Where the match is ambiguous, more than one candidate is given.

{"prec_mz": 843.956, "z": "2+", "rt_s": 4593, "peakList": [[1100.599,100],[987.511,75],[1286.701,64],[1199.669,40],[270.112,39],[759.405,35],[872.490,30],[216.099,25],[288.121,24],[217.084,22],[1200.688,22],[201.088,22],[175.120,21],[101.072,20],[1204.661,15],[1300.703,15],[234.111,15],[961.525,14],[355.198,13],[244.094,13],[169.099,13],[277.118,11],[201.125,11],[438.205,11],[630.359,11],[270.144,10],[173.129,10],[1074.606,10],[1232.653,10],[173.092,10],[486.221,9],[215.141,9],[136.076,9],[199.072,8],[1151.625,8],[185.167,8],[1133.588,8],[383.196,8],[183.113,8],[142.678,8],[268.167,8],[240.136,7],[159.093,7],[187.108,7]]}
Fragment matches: 169.099 -> SV-H2O internal, 173.092 -> a2+, 173.129 -> SL-CO internal, 175.120 -> y1+, 183.113 -> SL-H2O internal, 187.108 -> SV internal, 199.072 -> ES-H2O internal, 201.088 -> b2+, 201.125 -> SL internal, 216.099 -> EN-CO internal, 217.084 -> ES internal, 244.094 -> EN internal, 270.112 -> b3-H2O+, 288.121 -> b3+, 383.196 -> b4-H2O+, 486.221 -> IENE internal, 630.359 -> y5+, 759.405 -> y6+, 872.490 -> y7+, 987.511 -> y8+, 1100.599 -> y9+, 1199.669 -> y10+, 1286.701 -> y11+
Ranked matches: {"AESLSVLDIENEIVR": 0.99}
Molecular formula: C72H123N19O27
Organism: Saccharomyces cerevisiae
Peptide ends: one end was not made by the enzyme
Order not shown by the fragments: A1-E2, N11-V14

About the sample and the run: Biological source: Saccharomyces cerevisiae. The study screens AMPylated (and phosphorylated) proteins in yeast mitochondria from wild-type cells and cells lacking the SelO-family AMPylase Fmp40. Percoll-purified mitochondria from both strains were analysed label-free, alongside Trx3-myc pull-downs from both backgrounds. A role for Atp16 serine 29 modification in ATP synthase coupling was then tested with point mutants. Experimental condition: material: mitochondria; genotype: wild type; method: Orbitrap Exploris 480, DDA positive mode. Enzyme: trypsin. Tandem mass spectra were obtained by HCD.